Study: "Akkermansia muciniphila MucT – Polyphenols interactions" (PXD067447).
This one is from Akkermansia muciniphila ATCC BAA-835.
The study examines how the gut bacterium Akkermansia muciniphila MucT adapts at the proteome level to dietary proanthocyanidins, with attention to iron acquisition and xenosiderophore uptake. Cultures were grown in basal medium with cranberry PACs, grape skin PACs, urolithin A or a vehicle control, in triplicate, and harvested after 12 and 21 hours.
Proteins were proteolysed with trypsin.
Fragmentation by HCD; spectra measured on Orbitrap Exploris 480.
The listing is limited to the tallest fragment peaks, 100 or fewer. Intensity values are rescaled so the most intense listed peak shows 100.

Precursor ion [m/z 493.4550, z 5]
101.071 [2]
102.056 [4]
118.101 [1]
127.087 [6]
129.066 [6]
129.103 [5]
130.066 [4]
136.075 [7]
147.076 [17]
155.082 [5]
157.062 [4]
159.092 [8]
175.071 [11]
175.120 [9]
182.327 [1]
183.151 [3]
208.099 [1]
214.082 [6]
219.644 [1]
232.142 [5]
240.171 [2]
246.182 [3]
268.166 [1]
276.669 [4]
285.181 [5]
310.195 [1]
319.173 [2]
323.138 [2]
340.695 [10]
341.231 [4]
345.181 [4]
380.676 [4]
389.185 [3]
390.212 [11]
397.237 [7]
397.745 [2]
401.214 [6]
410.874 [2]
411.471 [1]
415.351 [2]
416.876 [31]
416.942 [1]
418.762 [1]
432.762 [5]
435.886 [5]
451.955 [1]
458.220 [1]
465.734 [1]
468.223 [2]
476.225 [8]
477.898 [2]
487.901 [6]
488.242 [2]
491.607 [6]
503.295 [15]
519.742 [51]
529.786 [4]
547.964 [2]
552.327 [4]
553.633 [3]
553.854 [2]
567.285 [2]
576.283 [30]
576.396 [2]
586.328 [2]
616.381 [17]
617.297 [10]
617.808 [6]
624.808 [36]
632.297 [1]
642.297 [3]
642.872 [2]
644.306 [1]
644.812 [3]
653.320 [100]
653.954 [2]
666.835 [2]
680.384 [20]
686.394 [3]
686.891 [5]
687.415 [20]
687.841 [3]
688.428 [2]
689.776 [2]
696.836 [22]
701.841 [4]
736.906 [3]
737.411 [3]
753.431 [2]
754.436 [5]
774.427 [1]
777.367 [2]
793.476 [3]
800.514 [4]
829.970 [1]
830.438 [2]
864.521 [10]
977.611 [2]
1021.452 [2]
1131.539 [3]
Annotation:
- imm. Q, 101.07
- imm. E, 102.06
- imm. Y, 136.08
- imm. W, 159.09
- y1+, 175.12
- y3+, 401.21
- y8++, 465.73
- y13+++, 491.61
- y9++, 529.79
- y14+++, 553.63
- y10++, 586.33
- b6+, 642.30
- y11++, 642.87
- y12++, 686.39
- y12++ M+1, 686.89
- y13++, 736.91
- y13++ M+1, 737.41
Proposed peptides:
#1 AQRDNGYWTSLLKDSQAKPER - 0.90
Modified residues: none
Theoretical neutral mass: 2462.2302 Da
Mass error: +3.4 ppm
Share of listed intensity explained: 10%
Backbone bonds with an ion: 10 of 20
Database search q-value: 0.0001
Protein: Peptidase M16 domain protein (Amuc_0576, B2UPD6)
Observed mass: 2462.239 Da
Probable second peptide in the scan: RIAPNQLAIIASGR [z=3] - y2+ 232.14, y3+ 319.17, b3+ 341.23, y4+ 390.21, y5+ 503.30, b5+ 552.33, y6+ 616.38, b6+ 680.38, y7+ 687.42